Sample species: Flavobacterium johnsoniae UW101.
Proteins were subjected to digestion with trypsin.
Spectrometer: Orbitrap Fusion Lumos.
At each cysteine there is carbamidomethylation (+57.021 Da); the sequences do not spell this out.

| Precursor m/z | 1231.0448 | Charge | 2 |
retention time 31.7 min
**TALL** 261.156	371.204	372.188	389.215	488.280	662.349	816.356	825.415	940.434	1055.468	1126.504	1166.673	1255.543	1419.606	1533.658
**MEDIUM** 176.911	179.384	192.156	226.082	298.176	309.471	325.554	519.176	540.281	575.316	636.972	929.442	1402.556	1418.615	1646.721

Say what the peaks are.
261.156 is y_2; 389.215 is y_3; 488.280 is y_4; 575.316 is y_5; 662.349 is y_6; 825.415 is y_7; 940.434 is y_8; 1055.468 is y_9; 1126.504 is y_10; 1255.543 is y_11; 1418.615 is y_12; 298.176 is b_3; 540.281 is b_6; 816.356 is b_8; 929.442 is b_9; 371.204 is y_3-18; 372.188 is y_3-17; 1419.606 is y_12 isotope

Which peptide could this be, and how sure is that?
LPSGGQM[Oxidation]ELNYEADDYSSVQNK [high]

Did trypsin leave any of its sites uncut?
No, none.

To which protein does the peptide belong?
Uncharacterized protein (Fjoh_0601, A5FMD1), residues 877 to 898.